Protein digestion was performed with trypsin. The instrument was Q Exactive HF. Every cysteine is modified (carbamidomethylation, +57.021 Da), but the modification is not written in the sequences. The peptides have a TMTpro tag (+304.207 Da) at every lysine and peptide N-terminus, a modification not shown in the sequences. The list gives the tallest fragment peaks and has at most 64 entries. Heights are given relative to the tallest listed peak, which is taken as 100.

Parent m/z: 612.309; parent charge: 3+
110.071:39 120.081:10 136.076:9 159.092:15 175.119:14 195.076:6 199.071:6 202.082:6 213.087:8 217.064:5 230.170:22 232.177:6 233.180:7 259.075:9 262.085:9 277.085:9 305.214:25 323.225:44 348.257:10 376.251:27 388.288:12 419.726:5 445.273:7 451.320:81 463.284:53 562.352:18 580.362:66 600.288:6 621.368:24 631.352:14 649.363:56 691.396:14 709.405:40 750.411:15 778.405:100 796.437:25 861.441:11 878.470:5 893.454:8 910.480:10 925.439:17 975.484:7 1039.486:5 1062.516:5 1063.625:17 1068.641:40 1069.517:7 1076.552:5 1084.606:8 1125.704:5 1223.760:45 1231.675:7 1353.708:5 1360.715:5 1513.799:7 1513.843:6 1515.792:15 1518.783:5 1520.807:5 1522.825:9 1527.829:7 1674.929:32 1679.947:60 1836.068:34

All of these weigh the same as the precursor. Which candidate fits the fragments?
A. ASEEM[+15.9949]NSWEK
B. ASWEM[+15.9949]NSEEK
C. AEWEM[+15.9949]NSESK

Final answer: B, ASWEM[+15.9949]NSEEK. The matched b and y ions number 4 for A, 11 for B and 2 for C.

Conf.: 99%
Assigned peaks: 159.092 Imm-W, 202.082 int. NS, 259.075 int. EM[+15.9949]-H2O, 262.085 int. M[+15.9949]N, 277.085 int. EM[+15.9949], 305.214 cleaved tag, 348.257 a1+, 376.251 b1+, 445.273 b2-H2O+, 451.320 y1+, 463.284 b2+, 562.352 y2-H2O+, 580.362 y2+, 621.368 a3+, 631.352 b3-H2O+, 649.363 b3+, 691.396 y3-H2O+, 709.405 y3+, 750.411 a4+, 778.405 b4+, 796.437 y4+, 861.441 b5-CH4SO+, 893.454 y5-NH3+, 910.480 y5+, 925.439 b5+, 975.484 b6-CH4SO+, 1039.486 b6+, 1062.516 b7-CH4SO+